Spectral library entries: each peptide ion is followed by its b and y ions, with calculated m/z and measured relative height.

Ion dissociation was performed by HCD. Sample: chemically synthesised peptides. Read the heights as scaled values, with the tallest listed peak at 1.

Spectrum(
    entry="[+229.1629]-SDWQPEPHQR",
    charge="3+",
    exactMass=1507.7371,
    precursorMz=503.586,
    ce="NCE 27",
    mz_array=[175.12, 220.62, 269.15, 303.18, 317.20, 382.20, 432.23, 440.24, 537.29, 603.79, 618.31, 666.33, 667.82, 746.37, 763.38, 972.46],
    intensity_array=[0.030, 0.010, 0.340, 0.050, 0.010, 0.610, 0.310, 0.040, 1.000, 0.020, 0.410, 0.060, 0.010, 0.580, 0.830, 0.050],
    ann=["y1", "y3(2+)", "y4(2+)", "y2", "b1", "y6(2+)", "b2", "y3", "y4", "b8(2+)", "b3", "y5", "b9(2+)", "b4", "y6", "b6"]
)

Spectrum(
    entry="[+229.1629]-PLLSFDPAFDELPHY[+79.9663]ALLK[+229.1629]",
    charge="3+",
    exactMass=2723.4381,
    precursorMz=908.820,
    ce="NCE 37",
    mz_array=[376.28, 440.31, 489.36, 527.29, 553.39, 575.81, 602.44, 640.42, 673.48, 787.49, 902.52, 904.97, 911.97, 916.51, 1053.57, 1070.61, 1150.62, 1332.70, 1461.75, 1574.83],
    intensity_array=[0.450, 0.210, 0.260, 0.380, 0.260, 0.880, 0.140, 0.160, 0.320, 0.080, 1.000, 0.050, 0.100, 0.360, 0.120, 0.190, 0.250, 0.100, 0.170, 0.130],
    ann=["y1", "b2", "y2", "y6(2+)", "b3", "y7(2+)", "y3", "b4", "y4", "b5", "b6", "b14(2+)", "y13(2+)", "y5", "y6", "b8", "y7", "b10", "b11", "b12"]
)

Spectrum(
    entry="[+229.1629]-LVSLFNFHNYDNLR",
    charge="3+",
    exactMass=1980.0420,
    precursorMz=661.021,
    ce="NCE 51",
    mz_array=[175.12, 288.20, 343.25, 402.25, 442.32, 517.27, 529.35, 642.44, 680.34, 789.51, 794.38, 903.55, 931.44],
    intensity_array=[0.430, 0.070, 0.780, 0.300, 0.610, 0.050, 1.000, 0.340, 0.060, 0.120, 0.090, 0.080, 0.030],
    ann=["y1", "y2", "b1", "y3", "b2", "y4", "b3", "b4", "y5", "b5", "y6", "b6", "y7"]
)

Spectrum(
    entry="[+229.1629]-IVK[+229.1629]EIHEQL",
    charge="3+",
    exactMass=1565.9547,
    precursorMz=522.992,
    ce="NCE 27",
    mz_array=[132.10, 260.16, 389.20, 464.82, 521.36, 526.26, 589.89, 639.35, 654.41, 718.44],
    intensity_array=[0.024, 0.214, 0.119, 0.572, 0.619, 0.095, 1.000, 0.119, 1.000, 0.024],
    ann=["y1", "y2", "y3", "b4(2+)", "b5(2+)", "y4", "b6(2+)", "y5", "b7(2+)", "b8(2+)"]
)

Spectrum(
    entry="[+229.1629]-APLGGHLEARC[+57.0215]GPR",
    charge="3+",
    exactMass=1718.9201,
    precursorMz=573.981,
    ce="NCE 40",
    mz_array=[175.12, 272.17, 301.21, 323.17, 329.19, 358.68, 381.73, 398.26, 423.21, 438.27, 479.75, 489.22, 502.79, 511.34, 538.31, 548.28, 568.37, 576.79, 605.30, 616.36, 625.39, 645.32, 661.84, 696.37, 710.37, 716.36, 724.89, 762.45, 773.41, 845.40, 875.53, 958.49, 1004.57, 1209.59],
    intensity_array=[0.300, 0.078, 0.589, 0.011, 0.111, 0.367, 0.378, 0.044, 0.022, 0.056, 0.044, 0.167, 0.089, 0.089, 0.033, 0.056, 0.133, 0.056, 0.111, 0.056, 1.000, 0.022, 0.089, 0.022, 0.778, 0.078, 0.044, 0.111, 0.122, 0.033, 0.033, 0.033, 0.044, 0.033],
    ann=["y1", "y2", "b1", "y5(2+)", "y3", "y6(2+)", "b6(2+)", "b2", "y7(2+)", "b7(2+)", "y8(2+)", "y4", "b8(2+)", "b3", "b9(2+)", "y9(2+)", "b4", "y10(2+)", "y11(2+)", "b10(2+)", "b5", "y5", "y12(2+)", "b11(2+)", "y13(2+)", "y6", "b12(2+)", "b6", "b13(2+)", "y7", "b7", "y8", "b8", "y11"]
)

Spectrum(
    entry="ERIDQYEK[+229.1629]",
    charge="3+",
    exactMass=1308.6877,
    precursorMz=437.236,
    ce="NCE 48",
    mz_array=[286.15, 376.28, 399.24, 505.32, 514.26, 642.32, 668.38],
    intensity_array=[0.390, 0.980, 0.070, 0.450, 1.000, 0.170, 0.050],
    ann=["b2", "y1", "b3", "y2", "b4", "b5", "y3"]
)

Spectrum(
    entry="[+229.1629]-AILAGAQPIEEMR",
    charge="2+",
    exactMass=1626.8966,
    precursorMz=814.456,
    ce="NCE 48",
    mz_array=[175.12, 301.21, 306.16, 414.29, 435.20, 527.38, 564.24, 598.41, 655.43, 677.33, 726.47, 774.38, 854.53, 1030.50, 1101.54, 1214.62, 1327.70],
    intensity_array=[0.330, 1.000, 0.350, 0.520, 0.110, 0.300, 0.020, 0.170, 0.320, 0.010, 0.150, 0.070, 0.080, 0.030, 0.030, 0.030, 0.010],
    ann=["y1", "b1", "y2", "b2", "y3", "b3", "y4", "b4", "b5", "y5", "b6", "y6", "b7", "y9", "y10", "y11", "y12"]
)

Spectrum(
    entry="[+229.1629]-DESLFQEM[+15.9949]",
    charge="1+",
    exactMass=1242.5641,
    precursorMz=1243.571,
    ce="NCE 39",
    mz_array=[166.05, 345.20, 474.24, 561.27, 674.36, 821.42, 949.48, 1078.53],
    intensity_array=[0.040, 0.530, 0.580, 1.000, 0.560, 0.310, 0.180, 0.040],
    ann=["y1", "b1", "b2", "b3", "b4", "b5", "b6", "b7"]
)

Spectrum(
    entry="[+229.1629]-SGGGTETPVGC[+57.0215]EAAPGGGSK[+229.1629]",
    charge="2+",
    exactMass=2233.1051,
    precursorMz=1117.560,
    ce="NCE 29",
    mz_array=[317.20, 374.22, 376.28, 431.25, 463.31, 488.27, 520.33, 577.35, 589.31, 634.37, 708.36, 718.36, 731.42, 758.89, 802.46, 819.40, 873.50, 959.46, 1002.54, 1015.53, 1072.55, 1162.57, 1219.59, 1232.58, 1318.66, 1361.62, 1415.72, 1432.66, 1503.69, 1516.76, 1645.81, 1714.79, 1858.84, 1917.92],
    intensity_array=[0.050, 0.020, 0.070, 0.020, 0.040, 0.030, 0.050, 0.040, 0.050, 0.030, 0.030, 0.200, 1.000, 0.010, 0.180, 0.370, 0.140, 0.020, 0.060, 0.180, 0.060, 0.040, 0.190, 0.050, 0.020, 0.140, 0.340, 0.200, 0.440, 0.090, 0.020, 0.020, 0.010, 0.020],
    ann=["b1", "b2", "y1", "b3", "y2", "b4", "y3", "y4", "b5", "y5", "y13(2+)", "b6", "y6", "y14(2+)", "y7", "b7", "y8", "y19(2+)", "y9", "b9", "b10", "y10", "y11", "b11", "y12", "b12", "y13", "b13", "b14", "y14", "y15", "b17", "b19", "y19"]
)

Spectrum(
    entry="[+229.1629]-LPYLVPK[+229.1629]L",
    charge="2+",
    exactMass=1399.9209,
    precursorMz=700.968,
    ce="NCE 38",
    mz_array=[343.25, 440.31, 489.36, 586.41, 603.37, 635.42, 685.48, 716.45, 798.57, 815.52, 961.63, 1058.68],
    intensity_array=[0.760, 0.020, 0.020, 1.000, 0.070, 0.030, 0.130, 0.150, 0.050, 0.140, 0.020, 0.240],
    ann=["b1", "b2", "y2", "y3", "b3", "b7(2+)", "y4", "b4", "y5", "b5", "y6", "y7"]
)